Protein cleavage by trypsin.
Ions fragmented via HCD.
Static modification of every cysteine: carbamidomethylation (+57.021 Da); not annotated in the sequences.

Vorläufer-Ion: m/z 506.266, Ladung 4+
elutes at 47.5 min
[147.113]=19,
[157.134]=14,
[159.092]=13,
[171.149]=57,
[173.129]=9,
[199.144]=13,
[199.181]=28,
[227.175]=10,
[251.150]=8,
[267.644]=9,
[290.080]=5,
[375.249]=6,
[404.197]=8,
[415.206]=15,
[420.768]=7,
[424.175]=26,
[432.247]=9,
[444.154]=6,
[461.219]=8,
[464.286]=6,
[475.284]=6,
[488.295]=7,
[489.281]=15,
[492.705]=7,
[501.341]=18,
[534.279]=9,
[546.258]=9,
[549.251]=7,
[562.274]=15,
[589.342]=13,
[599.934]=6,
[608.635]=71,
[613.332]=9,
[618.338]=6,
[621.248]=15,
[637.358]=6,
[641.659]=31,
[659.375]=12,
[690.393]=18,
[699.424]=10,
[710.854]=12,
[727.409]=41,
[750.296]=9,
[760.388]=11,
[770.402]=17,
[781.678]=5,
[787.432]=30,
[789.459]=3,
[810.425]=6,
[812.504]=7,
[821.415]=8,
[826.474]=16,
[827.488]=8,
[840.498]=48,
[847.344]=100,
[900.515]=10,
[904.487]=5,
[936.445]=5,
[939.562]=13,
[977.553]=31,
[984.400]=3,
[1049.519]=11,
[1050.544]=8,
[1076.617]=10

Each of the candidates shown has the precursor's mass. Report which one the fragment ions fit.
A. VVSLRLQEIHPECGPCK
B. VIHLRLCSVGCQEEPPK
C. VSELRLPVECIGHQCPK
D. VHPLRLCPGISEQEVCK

The answer is A, VVSLRLQEIHPECGPCK. The number of matched b and y ions is 13 for A, 2 for B, 3 for C and 2 for D.

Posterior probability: 90%
Annotation: 147.11 [y1], 171.15 [a2], 199.14 [b2], 404.20 [y3], 424.18 [y7++], 444.15 [PECG internal], 461.22 [y4], 492.71 [y8++], 549.25 [y9++], 608.64 [y15+++], 621.25 [y5], 641.66 [y16+++], 750.30 [y6], 847.34 [y7], 984.40 [y8]